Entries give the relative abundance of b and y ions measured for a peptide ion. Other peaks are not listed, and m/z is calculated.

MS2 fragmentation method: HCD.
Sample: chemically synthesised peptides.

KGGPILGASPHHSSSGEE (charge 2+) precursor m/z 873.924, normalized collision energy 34
mz[148.060]=163 = y1
mz[186.124]=83 = b2
mz[243.145]=187 = b3
mz[453.282]=367 = b5
mz[508.288]=117 = b11^2+
mz[566.366]=416 = b6
mz[576.817]=165 = b12^2+
mz[595.221]=101 = y6
mz[620.333]=255 = b13^2+
mz[623.388]=90 = b7
mz[694.425]=167 = b8
mz[707.365]=106 = b15^2+
mz[732.279]=1000 = y7
mz[781.457]=264 = b9
mz[800.397]=262 = b17^2+
mz[869.338]=216 = y8
mz[966.391]=512 = y9
mz[1015.568]=926 = b11
mz[1053.423]=166 = y10
mz[1152.627]=212 = b12
mz[1181.482]=560 = y12
mz[1294.566]=219 = y13

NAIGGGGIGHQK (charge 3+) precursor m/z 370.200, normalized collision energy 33
mz[147.113]=269 = y1
mz[186.087]=390 = b2
mz[235.130]=54 = y4^2+
mz[275.171]=225 = y2
mz[291.672]=70 = y5^2+
mz[299.171]=132 = b3
mz[320.182]=190 = y6^2+
mz[348.693]=293 = y7^2+
mz[356.193]=133 = b4
mz[377.204]=316 = y8^2+
mz[405.714]=256 = y9^2+
mz[412.230]=180 = y3
mz[469.252]=1000 = y4
mz[470.236]=347 = b6
mz[582.336]=117 = y5
mz[639.357]=105 = y6
mz[696.379]=278 = y7
mz[753.400]=144 = y8
mz[810.422]=455 = y9

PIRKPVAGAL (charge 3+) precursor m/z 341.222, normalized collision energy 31
mz[132.102]=1000 = y1
mz[203.139]=81 = y2
mz[211.144]=66 = b2
mz[248.174]=48 = b4^2+
mz[296.700]=93 = b5^2+
mz[346.234]=130 = b6^2+
mz[367.245]=304 = b3
mz[381.753]=111 = b7^2+
mz[410.264]=173 = b8^2+
mz[445.782]=93 = b9^2+
mz[495.340]=321 = b4
mz[592.393]=73 = b5
mz[691.461]=116 = b6
mz[762.498]=83 = b7
mz[819.520]=116 = b8

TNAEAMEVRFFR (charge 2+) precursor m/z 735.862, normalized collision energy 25
mz[175.119]=540 = y1
mz[216.098]=329 = b2
mz[287.135]=197 = b3
mz[322.187]=92 = y2
mz[416.178]=156 = b4
mz[469.256]=177 = y3
mz[487.215]=110 = b5
mz[528.276]=1000 = y8^2+
mz[592.798]=56 = y9^2+
mz[618.255]=70 = b6
mz[628.316]=133 = y10^2+
mz[724.425]=511 = y5
mz[747.298]=194 = b7
mz[984.508]=78 = y7
mz[1002.467]=111 = b9
mz[1055.546]=79 = y8
mz[1149.536]=89 = b10
mz[1296.604]=279 = b11

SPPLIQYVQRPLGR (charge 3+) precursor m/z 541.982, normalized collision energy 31
mz[175.119]=18 = y1
mz[185.092]=103 = b2
mz[282.145]=19 = b3
mz[395.229]=11 = b4
mz[413.256]=5 = y7^2+
mz[442.277]=11 = y4
mz[494.788]=20 = y8^2+
mz[558.817]=60 = y9^2+
mz[615.359]=118 = y10^2+
mz[671.901]=103 = y11^2+
mz[720.428]=1000 = y12^2+
mz[768.954]=7 = y13^2+